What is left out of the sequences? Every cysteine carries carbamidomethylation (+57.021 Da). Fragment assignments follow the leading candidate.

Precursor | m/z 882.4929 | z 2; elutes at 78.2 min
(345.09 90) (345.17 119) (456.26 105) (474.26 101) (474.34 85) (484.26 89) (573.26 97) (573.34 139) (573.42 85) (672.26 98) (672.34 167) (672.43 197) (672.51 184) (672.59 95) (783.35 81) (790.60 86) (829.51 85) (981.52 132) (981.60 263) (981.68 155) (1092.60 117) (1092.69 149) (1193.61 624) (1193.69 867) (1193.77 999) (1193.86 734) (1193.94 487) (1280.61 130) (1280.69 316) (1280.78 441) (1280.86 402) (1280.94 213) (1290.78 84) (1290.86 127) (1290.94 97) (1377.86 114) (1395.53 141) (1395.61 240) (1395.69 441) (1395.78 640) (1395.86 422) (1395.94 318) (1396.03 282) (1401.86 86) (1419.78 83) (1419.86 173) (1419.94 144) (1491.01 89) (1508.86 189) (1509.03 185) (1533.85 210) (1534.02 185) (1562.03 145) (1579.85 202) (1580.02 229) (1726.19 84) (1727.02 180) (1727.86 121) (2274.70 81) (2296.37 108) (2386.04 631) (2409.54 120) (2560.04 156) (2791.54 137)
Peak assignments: 345.17: y3 +PTK; 474.26: y4 +E; 573.34: y5 +V; 672.43: y6 +V; 981.60: y9 +PVI; 1193.77: y11 +PD; 1280.78: y12 +S; 1395.78: y13 +D; 1508.86: y14 +I; 1580.02: y15 +A; 790.60: y15^2; 484.26: b5; 783.35: b8 +SPD; 1092.69: b11 +PVI; 1290.86: b13 +VV; 1419.86: b14 +E; 1377.86: y13-H2O; 1491.01: y14-H2O; 1562.03: y15-H2O; 1401.86: b14-H2O; 456.26: y4-H2O or a5
Ranking:
1. LAAIDSPDPVIVVEPTK - almost certain
Mods: none | Error: -0.2 ppm | Explained intensity: 32% | Bond coverage: 10 of 16 | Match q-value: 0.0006 | Source protein: Pyruvate dehydrogenase E1 component subunit beta (pdhB, A0AAE2EIP0) | Cleavage: one end was not made by the enzyme

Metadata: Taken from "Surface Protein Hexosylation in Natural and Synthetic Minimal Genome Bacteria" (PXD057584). The study's record names Mycoplasmoides genitalium G37 and Mycoplasma mycoides subsp. capri str. GM12. Sample conditions: strain: JCVI-Syn3A; material: membrane-enriched cell fraction; genotype: synthetic minimal genome; medium: SP4 medium with 3 mg/mL maltose; time: stationary phase; extract: trypsin/Lys-C digest, C18 cleanup. For digestion, trypsin was used. MS used: LTQ Orbitrap Velos Pro. Fragments were measured at unit resolution, so match them within 0.5 m/z.